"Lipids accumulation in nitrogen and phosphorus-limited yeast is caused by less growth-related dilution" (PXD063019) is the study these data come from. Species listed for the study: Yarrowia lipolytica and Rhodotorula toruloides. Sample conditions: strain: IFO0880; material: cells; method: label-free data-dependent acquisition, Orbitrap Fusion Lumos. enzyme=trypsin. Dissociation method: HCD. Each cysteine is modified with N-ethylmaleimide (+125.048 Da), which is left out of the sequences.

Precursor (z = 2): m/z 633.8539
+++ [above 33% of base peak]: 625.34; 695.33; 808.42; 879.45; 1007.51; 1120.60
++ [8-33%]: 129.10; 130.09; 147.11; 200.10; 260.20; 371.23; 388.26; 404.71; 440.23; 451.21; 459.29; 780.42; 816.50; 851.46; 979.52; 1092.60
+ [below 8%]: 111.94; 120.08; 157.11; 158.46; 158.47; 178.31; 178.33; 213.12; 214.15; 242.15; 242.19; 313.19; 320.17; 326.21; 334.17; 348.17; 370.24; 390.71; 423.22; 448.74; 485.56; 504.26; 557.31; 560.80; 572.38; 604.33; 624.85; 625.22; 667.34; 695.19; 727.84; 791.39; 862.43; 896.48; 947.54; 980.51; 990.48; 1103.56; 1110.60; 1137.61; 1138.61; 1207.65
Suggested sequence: RYMPFIAQLK, probability 99%
PTMs: none
Chemical formula: C60H95N15O13S
Calculated mass: 1265.6954 Da
Mass error: -1.7 ppm
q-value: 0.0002
Precursor neutral mass: 1265.693 Da
Order not shown by the fragments: P4-F5
Fragment annotation:
ion	m/z
b8	1007.51
b7	879.45
b6	808.42
b5	695.33
b9	1120.60
p-NH3++	625.34
y2	260.20
y1	147.11
a9	1092.60
b7++	440.23
b6++	404.71
y4	459.29
y1-H2O	129.10
a8	979.52
a6	780.42
y1-NH3	130.09
b3	451.21
a7	851.46
internal AQ	200.10
y3-NH3	371.23
y7	816.50
y3	388.26
y3-H2O	370.24
y9	1110.60
b9++	560.80
y2-H2O	242.19
internal IAQ	313.19
b8++	504.26
b8-NH3	990.48
y5	572.38
a5	667.34
y8	947.54
b2	320.17
p-H2O++	624.85
b5++	348.17
internal PFIAQ	557.31
a3	423.22
internal QL-CO	214.15
b6-NH3	791.39
immonium F	120.08
b7-NH3	862.43
internal QL	242.15